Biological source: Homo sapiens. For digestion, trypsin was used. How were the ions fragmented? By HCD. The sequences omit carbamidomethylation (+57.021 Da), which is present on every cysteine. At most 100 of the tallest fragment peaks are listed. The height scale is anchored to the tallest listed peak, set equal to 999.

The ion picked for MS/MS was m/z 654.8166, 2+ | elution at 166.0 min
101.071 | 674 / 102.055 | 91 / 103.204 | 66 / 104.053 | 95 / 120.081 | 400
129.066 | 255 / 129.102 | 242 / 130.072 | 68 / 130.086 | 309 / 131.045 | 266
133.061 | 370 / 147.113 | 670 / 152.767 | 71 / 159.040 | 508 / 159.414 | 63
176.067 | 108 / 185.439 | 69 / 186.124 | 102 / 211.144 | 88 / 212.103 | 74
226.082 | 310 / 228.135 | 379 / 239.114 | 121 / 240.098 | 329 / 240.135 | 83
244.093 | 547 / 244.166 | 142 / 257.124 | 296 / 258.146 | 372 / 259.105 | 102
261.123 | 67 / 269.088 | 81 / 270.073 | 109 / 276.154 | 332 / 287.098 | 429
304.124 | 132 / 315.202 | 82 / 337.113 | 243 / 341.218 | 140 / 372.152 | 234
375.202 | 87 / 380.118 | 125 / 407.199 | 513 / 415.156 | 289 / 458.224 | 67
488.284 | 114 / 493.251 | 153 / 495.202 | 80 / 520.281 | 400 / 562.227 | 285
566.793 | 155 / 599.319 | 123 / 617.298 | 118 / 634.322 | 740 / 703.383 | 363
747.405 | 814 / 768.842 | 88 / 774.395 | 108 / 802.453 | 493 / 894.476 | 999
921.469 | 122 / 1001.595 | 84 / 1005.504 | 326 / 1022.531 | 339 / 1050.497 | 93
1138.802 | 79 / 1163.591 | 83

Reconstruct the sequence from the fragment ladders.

Taking the precursor at m/z 654.8166 with its charge of 2+, we get a neutral mass of 1307.619 Da.

Reading from the C-terminal end, the y series starts at water plus a proton (19.018):
y1 147.113: +128.095 = K
y2 276.154: +129.041 = E
y3 407.199: +131.045 = M
y4 520.281: +113.082 = L/I
y5 634.322: +114.041 = N
y6 747.405: +113.083 = L/I
y7 894.476: +147.071 = F
y8 1022.531: +128.055 = Q
Going from the last y ion to the whole peptide (MH+): 286.09 = a gap of unknown composition

b ladder (N-terminus first), start = proton (1.007):
b1 159.040: +158.033 = D with the terminal +43.01
b2 287.098: +128.058 = Q
b3 415.156: +128.058 = Q
b4 562.227: +147.071 = F

Match: (+43.01)-DQQFLNLMEK, calculated mass 1307.618 Da. These steps cannot tell L from I.

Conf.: 99%
Identified fragments: Imm-Q 101.071, Imm-E 102.055, Imm-M 104.053, Imm-F 120.081, y1-H2O 129.102, y1-NH3 130.086, a1 131.045, y1 147.113, b1 159.040, int LN 228.135, int QQ 257.124, y2-H2O 258.146, a2 259.105, b2-H2O 269.088, b2-NH3 270.073, y2 276.154, b2 287.098, int LNL 341.218, int FLN 375.202, y3 407.199, b3 415.156, int FLNL 488.284, y4 520.281, b4 562.227, y9-H2O++ 566.793, y5-NH3 617.298, y5 634.322, y6 747.405, y7 894.476, y8-NH3 1005.504, y8 1022.531